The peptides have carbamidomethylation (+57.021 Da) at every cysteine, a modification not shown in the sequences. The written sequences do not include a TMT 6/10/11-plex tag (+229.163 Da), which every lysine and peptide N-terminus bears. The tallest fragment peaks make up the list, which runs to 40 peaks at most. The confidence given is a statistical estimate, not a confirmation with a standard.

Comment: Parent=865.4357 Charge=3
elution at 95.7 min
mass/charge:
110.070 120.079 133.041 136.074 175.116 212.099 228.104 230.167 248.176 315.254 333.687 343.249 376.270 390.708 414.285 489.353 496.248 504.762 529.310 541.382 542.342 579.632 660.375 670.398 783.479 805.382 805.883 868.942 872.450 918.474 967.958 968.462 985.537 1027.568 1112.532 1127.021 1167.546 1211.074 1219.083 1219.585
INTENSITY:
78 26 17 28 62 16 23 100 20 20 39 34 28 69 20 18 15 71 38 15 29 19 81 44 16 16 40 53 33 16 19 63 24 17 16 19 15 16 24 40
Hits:
- LAQQISDEASRYMPDICVIR (90%)
Formula: C108[13C]4H185N30[15N]O35S2 | Precursor mass error: -13.2 ppm | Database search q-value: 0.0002 | Observed mass: 2593.285 Da
Matched peaks:
ion	m/z
y1	175.12
y5	660.38
y7	872.45
y13^2	805.38
b1	343.25
b2	414.29
b3	542.34
b4	670.40
b5	783.48
b7	985.54
b15^2	967.96
a1	315.25
C(cam) immonium	133.04
Y immonium	136.07
tag ion	230.17

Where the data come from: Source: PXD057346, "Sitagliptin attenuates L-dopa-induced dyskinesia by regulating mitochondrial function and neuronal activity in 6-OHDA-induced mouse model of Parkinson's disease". The biological source of the sample is Mus musculus. The sample: run type: fraction series; material: striatum; mixed conditions: vehicle + L-dopa and sitagliptin + L-dopa; fraction: fraction 09. Proteins were digested with trypsin. Data were collected with HCD fragmentation on Orbitrap Exploris 240.